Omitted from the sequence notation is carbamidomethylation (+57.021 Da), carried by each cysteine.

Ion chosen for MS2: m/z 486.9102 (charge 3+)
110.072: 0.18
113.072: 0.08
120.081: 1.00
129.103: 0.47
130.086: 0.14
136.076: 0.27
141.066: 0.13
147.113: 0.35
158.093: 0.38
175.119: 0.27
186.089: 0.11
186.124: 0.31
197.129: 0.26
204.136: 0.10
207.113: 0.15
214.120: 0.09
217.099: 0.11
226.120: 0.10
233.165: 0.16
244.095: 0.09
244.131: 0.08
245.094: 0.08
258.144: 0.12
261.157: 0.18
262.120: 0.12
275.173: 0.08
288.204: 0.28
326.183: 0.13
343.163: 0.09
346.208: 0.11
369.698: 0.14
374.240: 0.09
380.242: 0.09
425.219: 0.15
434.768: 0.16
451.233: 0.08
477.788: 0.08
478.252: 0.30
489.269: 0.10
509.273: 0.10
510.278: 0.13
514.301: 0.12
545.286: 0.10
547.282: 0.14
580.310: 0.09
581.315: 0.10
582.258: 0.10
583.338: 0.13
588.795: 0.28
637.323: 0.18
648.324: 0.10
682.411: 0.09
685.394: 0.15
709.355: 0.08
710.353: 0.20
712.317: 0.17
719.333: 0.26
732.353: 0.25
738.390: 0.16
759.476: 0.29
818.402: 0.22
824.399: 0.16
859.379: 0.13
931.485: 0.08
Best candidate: NAPSGTLVGDKEDR
How sure: 99%
Competing matches: none
Theoretical neutral mass: 1457.7110 Da
Matched intensity: 20%
Ions assigned:
110.072: 0.18 = none
113.072: 0.08 = none
120.081: 1.00 = none
129.103: 0.47 = none
130.086: 0.14 = none
136.076: 0.27 = none
141.066: 0.13 = none
147.113: 0.35 = none
158.093: 0.38 = a2
175.119: 0.27 = y1
186.089: 0.11 = b2
186.124: 0.31 = none
197.129: 0.26 = none
204.136: 0.10 = none
207.113: 0.15 = none
214.120: 0.09 = none
217.099: 0.11 = none
226.120: 0.10 = none
233.165: 0.16 = none
244.095: 0.09 = none
244.131: 0.08 = none
245.094: 0.08 = none
258.144: 0.12 = none
261.157: 0.18 = none
262.120: 0.12 = none
275.173: 0.08 = none
288.204: 0.28 = none
326.183: 0.13 = none
343.163: 0.09 = none
346.208: 0.11 = none
369.698: 0.14 = none
374.240: 0.09 = none
380.242: 0.09 = none
425.219: 0.15 = y12 3+
434.768: 0.16 = none
451.233: 0.08 = none
477.788: 0.08 = none
478.252: 0.30 = none
489.269: 0.10 = none
509.273: 0.10 = none
510.278: 0.13 = none
514.301: 0.12 = none
545.286: 0.10 = y10 2+
547.282: 0.14 = y4
580.310: 0.09 = none
581.315: 0.10 = none
582.258: 0.10 = none
583.338: 0.13 = none
588.795: 0.28 = y11 2+
637.323: 0.18 = y12 2+
648.324: 0.10 = none
682.411: 0.09 = none
685.394: 0.15 = none
709.355: 0.08 = none
710.353: 0.20 = none
712.317: 0.17 = none
719.333: 0.26 = y6
732.353: 0.25 = none
738.390: 0.16 = none
759.476: 0.29 = none
818.402: 0.22 = y7
824.399: 0.16 = none
859.379: 0.13 = none
931.485: 0.08 = y8
Likely interfering peptide: FNEAYAQK (2+, m/z 485.74): y1 147.113, b2 262.120, y2 275.173, y3 346.208, y4 509.273, y5 580.310, y6 709.355

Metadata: Digest: trypsin. Ion dissociation was performed by HCD.